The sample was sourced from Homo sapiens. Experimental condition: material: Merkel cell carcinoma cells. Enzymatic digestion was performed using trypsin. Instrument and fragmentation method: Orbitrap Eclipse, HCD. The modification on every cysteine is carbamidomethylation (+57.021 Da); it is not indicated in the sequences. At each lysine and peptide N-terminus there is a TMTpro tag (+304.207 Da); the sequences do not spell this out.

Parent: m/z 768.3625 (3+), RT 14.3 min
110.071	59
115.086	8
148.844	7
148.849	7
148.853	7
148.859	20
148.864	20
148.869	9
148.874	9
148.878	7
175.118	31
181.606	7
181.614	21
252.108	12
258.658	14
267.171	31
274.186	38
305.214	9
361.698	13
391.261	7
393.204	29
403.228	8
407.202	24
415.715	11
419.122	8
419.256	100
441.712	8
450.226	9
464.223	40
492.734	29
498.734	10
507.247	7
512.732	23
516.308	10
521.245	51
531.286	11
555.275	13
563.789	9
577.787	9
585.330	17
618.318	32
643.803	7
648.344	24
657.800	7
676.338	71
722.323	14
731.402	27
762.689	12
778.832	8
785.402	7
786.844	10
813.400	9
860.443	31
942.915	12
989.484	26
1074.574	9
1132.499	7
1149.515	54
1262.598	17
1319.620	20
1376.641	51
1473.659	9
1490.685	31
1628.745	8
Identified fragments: 175.118 is y1, 274.186 is y2, 403.228 is y3, 531.286 is y4, 618.318 is y5, 731.402 is y6, 860.443 is y7, 989.484 is y8, 1149.515 is y9, 1262.598 is y10, 1319.620 is y11, 1376.641 is y12, 1490.685 is y13, 942.915 is y16++, 419.256 is b1, 516.308 is b2, 676.338 is b3, 813.400 is b4, 407.202 is b4++, 464.223 is b5++, 492.734 is b6++, 521.245 is b7++, 577.787 is b8++, 657.800 is b9++, 722.323 is b10++, 786.844 is b11++, 1132.499 is y9-NH3, 1473.659 is y13-NH3, 512.732 is b7-NH3++, 391.261 is a1, 648.344 is a3, 785.402 is a4, 762.689 is precursor-NH3+++, 252.108 is internal-HN, 419.122 is internal-CEE, 110.071 is imm(H), 305.214 is cleaved tag
Sequences that fit:
- NPCHNGGLCEEISQEVR	near certain
Modifications: only the fixed ones
Backbone bonds with an ion: 16 of 16
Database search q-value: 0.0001
Organism: Homo sapiens
Precursor neutral mass: 2302.066 Da
Stretches of unproven order: none